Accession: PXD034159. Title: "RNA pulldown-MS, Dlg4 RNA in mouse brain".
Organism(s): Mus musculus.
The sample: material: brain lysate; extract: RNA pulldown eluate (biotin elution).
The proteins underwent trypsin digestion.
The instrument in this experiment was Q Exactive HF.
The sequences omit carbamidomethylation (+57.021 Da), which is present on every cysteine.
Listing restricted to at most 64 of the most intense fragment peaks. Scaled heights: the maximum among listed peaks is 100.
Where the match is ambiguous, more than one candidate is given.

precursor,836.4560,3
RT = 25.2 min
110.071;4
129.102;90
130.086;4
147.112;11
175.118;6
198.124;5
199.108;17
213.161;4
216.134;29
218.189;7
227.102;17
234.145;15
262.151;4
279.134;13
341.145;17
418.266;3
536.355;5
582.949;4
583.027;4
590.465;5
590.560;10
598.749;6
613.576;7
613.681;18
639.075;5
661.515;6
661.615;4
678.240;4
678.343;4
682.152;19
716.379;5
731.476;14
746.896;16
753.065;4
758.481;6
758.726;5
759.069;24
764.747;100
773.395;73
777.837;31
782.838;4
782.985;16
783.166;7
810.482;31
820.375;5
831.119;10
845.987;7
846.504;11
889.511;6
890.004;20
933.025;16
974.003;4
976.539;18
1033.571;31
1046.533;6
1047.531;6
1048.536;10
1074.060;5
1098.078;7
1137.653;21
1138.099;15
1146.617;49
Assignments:
- y1, 147.112
- y2, 234.145
- y4, 418.266
- y12, 1137.653
- y17^2, 810.482
- y18^2, 845.987
- y19^2, 889.511
- y20^2, 933.025
- y21^2, 976.539
- y22^2, 1033.571
- y23^2, 1098.078
- y24^2, 1146.617
- y24^3, 764.747
- b2, 216.134
- y1-H2O, 129.102
- y1-NH3, 130.086
- y24-NH3^2, 1138.099
- b2-H2O, 198.124
- b2-NH3, 199.108
- int. PEN, 341.145
Potential peptides:
#1 SKPENSSSAPTGVKPVRPGAAAALSK	90%
Modifications: none
Chemical formula: C107H183N33O36
Theoretical neutral mass: 2506.3503 Da
Mass error: -1.7 ppm
Matched intensity: 53%
Backbone bonds with an ion: 12 of 25
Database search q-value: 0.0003
Taxon: Mus musculus
Observed mass: 2506.346 Da
Residues whose order the peaks leave open: S1-K2, P10-K14, P15-A22, A23-L24